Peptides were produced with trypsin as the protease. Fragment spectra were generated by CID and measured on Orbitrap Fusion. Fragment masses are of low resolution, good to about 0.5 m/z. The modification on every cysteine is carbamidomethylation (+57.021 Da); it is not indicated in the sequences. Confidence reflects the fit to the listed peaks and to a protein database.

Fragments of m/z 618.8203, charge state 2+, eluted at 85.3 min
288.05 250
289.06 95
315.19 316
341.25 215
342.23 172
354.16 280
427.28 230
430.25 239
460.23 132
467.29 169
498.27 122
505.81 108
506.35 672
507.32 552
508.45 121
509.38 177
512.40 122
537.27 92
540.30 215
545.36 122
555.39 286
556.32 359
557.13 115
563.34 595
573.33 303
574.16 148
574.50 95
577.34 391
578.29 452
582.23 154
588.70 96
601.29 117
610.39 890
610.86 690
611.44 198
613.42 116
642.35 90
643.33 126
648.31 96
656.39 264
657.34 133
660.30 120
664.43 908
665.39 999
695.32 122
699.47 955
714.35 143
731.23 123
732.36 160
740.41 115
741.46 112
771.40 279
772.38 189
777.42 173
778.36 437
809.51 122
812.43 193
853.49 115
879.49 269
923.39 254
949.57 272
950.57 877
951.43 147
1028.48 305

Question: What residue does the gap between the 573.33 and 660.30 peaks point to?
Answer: The separation is 86.97, consistent with serine (S) at residue mass 87.03.

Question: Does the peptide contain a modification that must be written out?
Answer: No reportable modification.

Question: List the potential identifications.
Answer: WTATLSAPFSR
Confidence: 99%

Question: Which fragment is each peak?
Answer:
506.35,y4
577.34,y5
664.43,y6
777.42,y7
949.57,y9
288.05,b2
460.23,b4
573.33,b5
660.30,b6
341.25,b3-H2O
555.39,b5-H2O
642.35,b6-H2O
545.36,a5
574.16,b5 13C

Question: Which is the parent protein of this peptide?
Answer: Uncharacterized protein (AB1Y20_005542, A0AB34J629), residues 214 to 224.

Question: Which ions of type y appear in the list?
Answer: y4, y5, y6, y7 and y9.

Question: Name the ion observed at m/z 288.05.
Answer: The ion b2 accounts for m/z 288.05: the first 2 residues (WT), charge 1+.

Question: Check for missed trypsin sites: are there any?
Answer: Missed sites: 0.